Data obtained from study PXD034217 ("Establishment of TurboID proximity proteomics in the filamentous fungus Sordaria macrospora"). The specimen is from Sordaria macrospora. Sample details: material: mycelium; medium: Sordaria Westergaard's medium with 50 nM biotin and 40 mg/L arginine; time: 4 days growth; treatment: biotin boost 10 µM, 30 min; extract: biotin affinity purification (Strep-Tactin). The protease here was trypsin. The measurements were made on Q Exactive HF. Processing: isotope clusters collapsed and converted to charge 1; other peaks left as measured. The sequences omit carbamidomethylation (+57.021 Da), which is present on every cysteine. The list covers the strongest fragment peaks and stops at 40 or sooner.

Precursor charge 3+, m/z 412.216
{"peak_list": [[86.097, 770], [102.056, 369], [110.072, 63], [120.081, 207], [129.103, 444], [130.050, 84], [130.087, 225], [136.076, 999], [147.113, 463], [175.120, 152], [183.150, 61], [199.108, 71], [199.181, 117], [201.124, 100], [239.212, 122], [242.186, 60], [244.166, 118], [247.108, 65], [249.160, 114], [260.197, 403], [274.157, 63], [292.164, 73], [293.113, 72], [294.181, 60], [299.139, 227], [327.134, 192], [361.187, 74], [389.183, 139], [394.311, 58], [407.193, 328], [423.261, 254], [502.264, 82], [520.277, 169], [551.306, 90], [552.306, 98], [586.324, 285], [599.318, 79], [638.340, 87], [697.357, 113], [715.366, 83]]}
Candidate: KYN[Deamidated]LEYYLK
Probability: 99%
Chemical formula: C60H87N11O17
Calculated monoisotopic mass: 1233.6281 Da
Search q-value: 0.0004
Protein match: Pyruvate carboxylase (SMACR_05967, A0A8S8ZUM7)
Position in protein: 689-697
Species: Sordaria macrospora
Observed mass: 1233.626 Da
Peak annotations: imm(Y) (136.076); imm(L/I) (86.097); y1 (147.113); y1-H2O (129.103); y2 (260.197); imm(E) (102.056); b3 (407.193); y4 (586.324); y3 (423.261); int. YY-CO (299.139); y1-NH3 (130.087); int. YY (327.134); b4 (520.277); b3-H2O (389.183); y5-H2O (697.357); y5 (715.366); b4-H2O (502.264); b2 (292.164); int. EY (293.113); b2-H2O (274.157); y2-H2O (242.186)